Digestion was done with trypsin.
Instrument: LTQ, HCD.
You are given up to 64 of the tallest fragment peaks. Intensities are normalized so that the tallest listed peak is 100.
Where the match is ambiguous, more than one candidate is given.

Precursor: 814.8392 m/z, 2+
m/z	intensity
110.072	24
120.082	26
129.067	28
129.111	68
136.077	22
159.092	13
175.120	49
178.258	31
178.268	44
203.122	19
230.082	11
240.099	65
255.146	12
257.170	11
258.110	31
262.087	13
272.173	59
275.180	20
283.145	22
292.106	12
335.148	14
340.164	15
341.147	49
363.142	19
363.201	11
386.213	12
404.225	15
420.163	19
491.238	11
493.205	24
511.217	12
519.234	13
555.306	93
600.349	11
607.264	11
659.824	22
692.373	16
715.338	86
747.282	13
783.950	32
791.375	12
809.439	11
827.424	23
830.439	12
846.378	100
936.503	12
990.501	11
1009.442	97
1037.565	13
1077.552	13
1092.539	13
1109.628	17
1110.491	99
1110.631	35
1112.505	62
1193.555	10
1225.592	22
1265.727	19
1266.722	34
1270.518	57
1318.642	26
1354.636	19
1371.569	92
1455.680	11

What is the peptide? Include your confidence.
EQTC[+57.0215]TYMC[+57.0215]PWPR
Posterior probability: 99%
Not ruled out: nothing close

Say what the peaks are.
Y immonium 136.08
W immonium 159.09
y1+ 175.12
b2-H2O+ 240.10
y2-NH3+ 255.15
b2+ 258.11
int TC[+57.0215] 262.09
y2+ 272.17
b3-H2O+ 341.15
y4+ 555.31
y5+ 715.34
y6+ 846.38
y7+ 1009.44
y8+ 1110.49
y9+ 1270.52
y10+ 1371.57